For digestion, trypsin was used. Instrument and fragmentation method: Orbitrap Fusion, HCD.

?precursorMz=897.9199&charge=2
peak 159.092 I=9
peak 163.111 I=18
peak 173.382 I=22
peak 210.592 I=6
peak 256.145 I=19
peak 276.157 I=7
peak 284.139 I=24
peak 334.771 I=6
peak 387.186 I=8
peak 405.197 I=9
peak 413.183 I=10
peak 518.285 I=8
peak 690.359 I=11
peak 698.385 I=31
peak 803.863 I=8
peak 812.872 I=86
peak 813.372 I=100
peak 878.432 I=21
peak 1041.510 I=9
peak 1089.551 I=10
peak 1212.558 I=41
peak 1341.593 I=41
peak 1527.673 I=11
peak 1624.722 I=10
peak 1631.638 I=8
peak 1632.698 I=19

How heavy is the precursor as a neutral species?
Neutral mass: 1793.825 Da; formula: (m/z − 1.00728) × 2.

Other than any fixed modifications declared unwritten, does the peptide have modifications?
Yes - deamidation on Q14.

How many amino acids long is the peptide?
15 residues.

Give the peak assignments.
159.092  imm(W)
256.145  PW-28 internal
276.157  y2
284.139  PW internal
387.186  y3-18
405.197  y3
413.183  PWE internal
518.285  y4
803.863  y13-18^2+
812.872  y13^2+
813.372  y13^2+ 13C
878.432  y7
1212.558  y10
1341.593  y11
1527.673  y12
1624.722  y13

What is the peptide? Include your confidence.
GIPWEGNYSSWLEQ(+0.98)K
Confidence: 0.99

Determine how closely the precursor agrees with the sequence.
Error in ppm: -0.5 (calculated m/z 897.9203).

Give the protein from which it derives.
Energy-dependent translational throttle protein EttA (ettA, A0A0D8FU70), residues 248 to 262.